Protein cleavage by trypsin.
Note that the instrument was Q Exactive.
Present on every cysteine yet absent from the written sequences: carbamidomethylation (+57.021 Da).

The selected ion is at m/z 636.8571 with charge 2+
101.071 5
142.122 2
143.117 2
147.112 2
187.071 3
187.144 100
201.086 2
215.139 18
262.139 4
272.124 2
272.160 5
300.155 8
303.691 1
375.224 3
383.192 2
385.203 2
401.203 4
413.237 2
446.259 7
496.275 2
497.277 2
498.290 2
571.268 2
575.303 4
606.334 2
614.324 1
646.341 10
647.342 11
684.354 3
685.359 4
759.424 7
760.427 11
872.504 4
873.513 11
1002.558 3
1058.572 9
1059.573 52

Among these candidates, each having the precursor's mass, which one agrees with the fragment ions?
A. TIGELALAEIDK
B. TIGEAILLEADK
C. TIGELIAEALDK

C
Number of matched b and y ions: 10 for A, 8 for B and 12 for C.

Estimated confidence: 99%
Ions assigned: y1+ (147.112), int. GE (187.071), a2+ (187.144), int. AE (201.086), b2+ (215.139), y2+ (262.139), int. AEA (272.124), b3+ (272.160), int. IGE (300.155), y3+ (375.224), b4-H2O+ (383.192), b4+ (401.203), int. IGEL (413.237), y4+ (446.259), b5-H2O+ (496.275), y5+ (575.303), y6+ (646.341), y7+ (759.424), y8+ (872.504), y10+ (1058.572)